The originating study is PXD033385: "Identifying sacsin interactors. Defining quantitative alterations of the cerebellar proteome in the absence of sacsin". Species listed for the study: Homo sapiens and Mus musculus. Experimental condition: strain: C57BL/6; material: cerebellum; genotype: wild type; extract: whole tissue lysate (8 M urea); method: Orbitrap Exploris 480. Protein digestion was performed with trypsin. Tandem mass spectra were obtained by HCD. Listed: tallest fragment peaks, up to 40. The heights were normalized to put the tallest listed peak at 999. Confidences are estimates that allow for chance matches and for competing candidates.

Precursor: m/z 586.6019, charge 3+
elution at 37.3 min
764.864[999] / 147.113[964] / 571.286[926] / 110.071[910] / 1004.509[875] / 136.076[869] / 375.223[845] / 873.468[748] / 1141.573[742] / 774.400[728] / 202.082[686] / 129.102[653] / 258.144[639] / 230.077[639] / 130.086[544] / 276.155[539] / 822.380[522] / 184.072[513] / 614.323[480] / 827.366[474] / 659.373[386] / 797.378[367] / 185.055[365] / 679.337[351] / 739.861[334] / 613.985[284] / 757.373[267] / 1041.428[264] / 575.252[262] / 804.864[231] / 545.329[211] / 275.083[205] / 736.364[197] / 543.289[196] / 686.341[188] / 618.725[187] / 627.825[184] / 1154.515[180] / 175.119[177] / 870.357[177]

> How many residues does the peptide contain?
Its length is 16 residues.

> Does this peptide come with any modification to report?
Negative.

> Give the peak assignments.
{"147.113": "y1 +K", "276.155": "y2 +E", "375.223": "y3 +V", "545.329": "y5 +GI", "659.373": "y6 +N", "774.400": "y7 +D", "873.468": "y8 +V", "1004.509": "y9 +M", "1141.573": "y10 +H", "571.286": "y10²⁺", "627.825": "y11²⁺ +I", "679.337": "y12²⁺ +C", "736.364": "y13²⁺ +N", "764.864": "y14²⁺ +G", "822.380": "y15²⁺ +D", "230.077": "b2 +ND", "129.102": "y1-H2O", "130.086": "y1-NH3", "258.144": "y2-H2O", "757.373": "y7-NH3", "202.082": "a2", "275.083": "int. GNC", "110.071": "Imm-H"}

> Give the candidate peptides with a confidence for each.
NDGNCIHMVDNGIVEK (0.99)

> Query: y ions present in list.
y1, y2, y3, y5, y6, y7, y8, y9, y10, y11, y12, y13, y14 and y15.

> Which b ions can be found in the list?
b2.

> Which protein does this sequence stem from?
Rap1 GTPase-GDP dissociation stimulator 1 (Rap1gds1, E9Q912, Mus musculus), residues 346 to 361 (shared; other genes: 1).

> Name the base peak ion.
m/z 764.864, ion y14²⁺, the last 14 residues (GNCIHMVDNGIVEK), charge 2+.